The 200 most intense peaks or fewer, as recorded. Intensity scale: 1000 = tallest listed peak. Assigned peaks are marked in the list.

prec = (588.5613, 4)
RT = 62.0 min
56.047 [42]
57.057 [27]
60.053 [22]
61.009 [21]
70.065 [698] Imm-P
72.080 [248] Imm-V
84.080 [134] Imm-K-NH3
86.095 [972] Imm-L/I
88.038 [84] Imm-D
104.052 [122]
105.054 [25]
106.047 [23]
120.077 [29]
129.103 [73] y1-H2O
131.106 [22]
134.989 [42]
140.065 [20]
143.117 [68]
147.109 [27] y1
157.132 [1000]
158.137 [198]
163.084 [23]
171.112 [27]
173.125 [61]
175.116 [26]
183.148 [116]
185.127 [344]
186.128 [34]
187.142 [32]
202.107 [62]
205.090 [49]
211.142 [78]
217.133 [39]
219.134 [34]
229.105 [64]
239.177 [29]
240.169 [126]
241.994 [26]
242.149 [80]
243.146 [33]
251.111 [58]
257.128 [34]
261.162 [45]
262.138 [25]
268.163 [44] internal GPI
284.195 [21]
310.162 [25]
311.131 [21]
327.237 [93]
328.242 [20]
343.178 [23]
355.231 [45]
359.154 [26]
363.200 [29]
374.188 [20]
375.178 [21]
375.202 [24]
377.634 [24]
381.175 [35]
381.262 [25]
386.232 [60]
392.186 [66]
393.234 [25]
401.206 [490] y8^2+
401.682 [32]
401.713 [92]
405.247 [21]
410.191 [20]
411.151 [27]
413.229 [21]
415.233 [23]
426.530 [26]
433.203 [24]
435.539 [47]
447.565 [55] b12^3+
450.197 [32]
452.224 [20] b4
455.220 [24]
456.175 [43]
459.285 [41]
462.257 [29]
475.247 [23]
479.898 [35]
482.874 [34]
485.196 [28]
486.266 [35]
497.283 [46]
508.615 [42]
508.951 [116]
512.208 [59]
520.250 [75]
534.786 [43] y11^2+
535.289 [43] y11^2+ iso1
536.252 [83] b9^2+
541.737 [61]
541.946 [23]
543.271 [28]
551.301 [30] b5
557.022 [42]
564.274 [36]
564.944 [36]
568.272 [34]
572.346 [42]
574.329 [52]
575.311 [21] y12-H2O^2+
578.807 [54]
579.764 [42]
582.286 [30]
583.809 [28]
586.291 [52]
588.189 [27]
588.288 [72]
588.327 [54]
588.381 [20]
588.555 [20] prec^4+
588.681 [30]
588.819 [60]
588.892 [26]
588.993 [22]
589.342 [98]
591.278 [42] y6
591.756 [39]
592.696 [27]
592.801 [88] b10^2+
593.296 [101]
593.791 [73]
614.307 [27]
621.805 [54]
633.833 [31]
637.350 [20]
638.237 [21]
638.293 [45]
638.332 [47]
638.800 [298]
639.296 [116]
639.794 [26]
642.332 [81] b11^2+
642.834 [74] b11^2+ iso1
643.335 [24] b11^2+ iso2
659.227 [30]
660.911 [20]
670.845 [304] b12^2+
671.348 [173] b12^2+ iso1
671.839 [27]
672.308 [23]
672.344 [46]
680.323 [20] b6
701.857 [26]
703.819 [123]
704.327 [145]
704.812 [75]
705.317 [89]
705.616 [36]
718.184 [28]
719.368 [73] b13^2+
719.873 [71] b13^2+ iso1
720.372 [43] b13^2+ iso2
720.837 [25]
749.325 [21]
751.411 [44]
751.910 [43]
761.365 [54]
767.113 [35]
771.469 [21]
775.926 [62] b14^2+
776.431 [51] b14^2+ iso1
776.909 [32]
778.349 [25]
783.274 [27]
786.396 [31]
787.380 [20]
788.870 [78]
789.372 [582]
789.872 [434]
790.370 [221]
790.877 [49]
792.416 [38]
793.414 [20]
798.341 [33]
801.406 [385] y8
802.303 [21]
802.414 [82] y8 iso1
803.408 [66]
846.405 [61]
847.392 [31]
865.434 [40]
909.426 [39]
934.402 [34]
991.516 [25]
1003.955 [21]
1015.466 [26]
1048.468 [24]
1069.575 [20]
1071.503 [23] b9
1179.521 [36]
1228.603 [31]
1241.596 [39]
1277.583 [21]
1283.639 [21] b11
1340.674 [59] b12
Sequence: GKEHVEVEYIVGPIPINDGTGK
Confidence: 90%
Mods: none
Molecular formula: C105H167N27O34
Calculated mass: 2350.2169 Da
Precursor error: -0.3 ppm
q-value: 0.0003
Protein: Lysosomal alpha-mannosidase (L484_008686, W9R0K3)
Observed mass: 2350.216 Da

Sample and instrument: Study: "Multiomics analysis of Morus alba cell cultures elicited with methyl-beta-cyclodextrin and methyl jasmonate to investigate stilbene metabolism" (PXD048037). The sample was prepared from Morus alba. Experimental condition: material: suspension culture cells; extract: total protein, phenol extraction, tryptic digest. For digestion, trypsin was used. MS instrument: 6550 iFunnel Q-TOF LC/MS | fragmentation: CID.